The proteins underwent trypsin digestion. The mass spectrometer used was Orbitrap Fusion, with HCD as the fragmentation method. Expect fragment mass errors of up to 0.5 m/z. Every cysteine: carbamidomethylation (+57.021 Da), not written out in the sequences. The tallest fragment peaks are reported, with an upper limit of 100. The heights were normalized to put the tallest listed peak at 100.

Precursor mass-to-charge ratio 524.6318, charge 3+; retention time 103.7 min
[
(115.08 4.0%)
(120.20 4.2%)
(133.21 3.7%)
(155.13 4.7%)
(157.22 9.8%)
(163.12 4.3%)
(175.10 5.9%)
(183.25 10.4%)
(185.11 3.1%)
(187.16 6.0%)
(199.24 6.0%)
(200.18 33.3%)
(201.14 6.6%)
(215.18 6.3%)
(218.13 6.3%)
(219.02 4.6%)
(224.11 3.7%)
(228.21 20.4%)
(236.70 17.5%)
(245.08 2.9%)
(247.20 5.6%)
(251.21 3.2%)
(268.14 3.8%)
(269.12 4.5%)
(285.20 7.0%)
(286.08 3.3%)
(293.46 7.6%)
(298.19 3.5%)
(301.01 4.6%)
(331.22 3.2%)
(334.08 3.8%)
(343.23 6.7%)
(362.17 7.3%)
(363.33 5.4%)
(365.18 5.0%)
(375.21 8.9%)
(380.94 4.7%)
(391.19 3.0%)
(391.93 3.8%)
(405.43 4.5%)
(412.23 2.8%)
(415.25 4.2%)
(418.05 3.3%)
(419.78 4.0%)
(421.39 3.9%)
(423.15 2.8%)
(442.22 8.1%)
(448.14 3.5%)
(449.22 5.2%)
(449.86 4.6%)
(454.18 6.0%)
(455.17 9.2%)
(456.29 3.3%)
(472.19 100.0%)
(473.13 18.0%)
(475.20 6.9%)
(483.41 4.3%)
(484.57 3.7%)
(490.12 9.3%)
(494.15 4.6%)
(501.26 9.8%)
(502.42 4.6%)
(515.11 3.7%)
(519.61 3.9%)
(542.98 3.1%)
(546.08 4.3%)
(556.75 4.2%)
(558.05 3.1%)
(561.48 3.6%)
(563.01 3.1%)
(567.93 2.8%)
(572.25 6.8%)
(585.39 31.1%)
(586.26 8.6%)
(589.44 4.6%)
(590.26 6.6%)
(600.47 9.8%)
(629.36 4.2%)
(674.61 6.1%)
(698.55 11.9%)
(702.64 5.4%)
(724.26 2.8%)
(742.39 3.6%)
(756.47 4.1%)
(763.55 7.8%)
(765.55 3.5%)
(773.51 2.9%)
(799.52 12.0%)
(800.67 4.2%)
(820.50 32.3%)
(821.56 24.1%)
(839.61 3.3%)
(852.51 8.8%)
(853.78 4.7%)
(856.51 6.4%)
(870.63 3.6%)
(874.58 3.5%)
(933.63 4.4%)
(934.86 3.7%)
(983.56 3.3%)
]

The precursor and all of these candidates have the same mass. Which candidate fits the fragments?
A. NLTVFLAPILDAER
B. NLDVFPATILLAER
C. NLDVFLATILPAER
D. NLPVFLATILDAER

Candidate C. b and y ion matches: 5 for A, 9 for B, 17 for C and 6 for D.

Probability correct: 99%
Peak annotations: y1 at 175.10; y3 at 375.21; y4 at 472.19; y4++ at 236.70; y5 at 585.39; y6 at 698.55; y7 at 799.52; y8 at 870.63; y9 at 983.56; b2 at 228.21; b3 at 343.23; b4 at 442.22; b5 at 589.44; b7 at 773.51; b8 at 874.58; y1-H2O at 157.22; y8-H2O at 852.51; a2 at 200.18; immonium F at 120.20; y4 isotope at 473.13; y5 isotope at 586.26; y7 isotope at 800.67